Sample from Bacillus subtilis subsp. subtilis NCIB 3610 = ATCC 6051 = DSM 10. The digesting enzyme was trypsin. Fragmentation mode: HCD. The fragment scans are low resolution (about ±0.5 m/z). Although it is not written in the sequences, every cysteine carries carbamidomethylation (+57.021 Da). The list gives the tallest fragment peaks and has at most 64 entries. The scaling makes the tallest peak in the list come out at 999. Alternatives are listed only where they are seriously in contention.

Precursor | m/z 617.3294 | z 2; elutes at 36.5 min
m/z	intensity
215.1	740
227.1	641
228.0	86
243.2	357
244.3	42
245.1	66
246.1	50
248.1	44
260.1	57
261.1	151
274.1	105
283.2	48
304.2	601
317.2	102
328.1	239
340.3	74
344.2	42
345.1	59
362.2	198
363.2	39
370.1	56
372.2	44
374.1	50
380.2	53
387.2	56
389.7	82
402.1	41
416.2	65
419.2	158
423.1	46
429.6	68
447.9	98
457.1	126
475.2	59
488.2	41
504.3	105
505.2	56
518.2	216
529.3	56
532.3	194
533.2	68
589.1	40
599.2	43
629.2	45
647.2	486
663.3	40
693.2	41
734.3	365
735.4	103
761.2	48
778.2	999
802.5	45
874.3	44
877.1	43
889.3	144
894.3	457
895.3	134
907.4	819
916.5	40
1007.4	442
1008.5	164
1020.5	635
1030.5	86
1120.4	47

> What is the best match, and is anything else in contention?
{"LLLCSDGLTNK": "confident, 99%"}

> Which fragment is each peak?
b2 (227.1) | y6 (647.2) | y8 (894.3) | y9 (1007.4) | y7 (734.3) | y3 (362.2) | y5 (532.3) | y9 M+1 (1008.5) | y2 (261.1) | y8 M+1 (895.3) | y4-H2O (457.1) | y9²⁺ (504.3) | y7 M+1 (735.4) | y8²⁺ (447.9) | b3 (340.3) | y5 M+1 (533.2) | y3-NH3 (345.1) | y4 (475.2) | y10 (1120.4) | y6-H2O (629.2) | y3-H2O (344.2) | y3 M+1 (363.2)